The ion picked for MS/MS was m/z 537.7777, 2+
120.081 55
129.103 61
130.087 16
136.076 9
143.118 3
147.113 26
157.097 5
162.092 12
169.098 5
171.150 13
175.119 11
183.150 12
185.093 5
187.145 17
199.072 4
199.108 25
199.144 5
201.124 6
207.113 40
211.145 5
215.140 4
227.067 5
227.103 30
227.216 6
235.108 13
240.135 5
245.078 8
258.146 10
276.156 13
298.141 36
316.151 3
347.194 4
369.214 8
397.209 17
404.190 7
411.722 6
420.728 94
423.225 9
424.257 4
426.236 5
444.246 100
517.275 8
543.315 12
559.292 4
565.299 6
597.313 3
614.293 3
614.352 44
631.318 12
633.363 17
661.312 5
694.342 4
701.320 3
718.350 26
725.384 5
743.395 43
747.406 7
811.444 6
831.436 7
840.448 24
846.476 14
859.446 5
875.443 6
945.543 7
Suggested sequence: FSPEAVPAEK 99%
Modifications: none
Molecular formula: C49H75N11O16
Calculated mass: 1073.5393 Da
Precursor mass error: +1.4 ppm
Matched intensity: 70%
Protein match: GATOR2 complex protein MIOS (mios, Q802U2)
Residues: 152-161
Organism: Danio rerio
Neutral mass: 1073.541 Da
Order not fixed by the main ion series: F1-S2
Interpreted peaks:
120.081 → imm(F)
129.103 → y1-H2O
130.087 → y1-NH3
147.113 → y1
157.097 → internal-SP-CO
169.098 → internal-PA
185.093 → internal-SP
199.108 → internal-PE-CO
207.113 → a2
227.103 → internal-PE
235.108 → b2
258.146 → y2-H2O
276.156 → y2
298.141 → internal-PEA
347.194 → y3
397.209 → internal-PEAV
411.722 → y8-H2O^2
420.728 → y8^2
426.236 → y4-H2O
444.246 → y4
543.315 → y5
565.299 → internal-PEAVPA
614.352 → y6
725.384 → y7-H2O
743.395 → y7
840.448 → y8

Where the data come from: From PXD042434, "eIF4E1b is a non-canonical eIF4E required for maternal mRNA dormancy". Source species: Danio rerio. Cleaved with trypsin. Peptide fragmentation: HCD.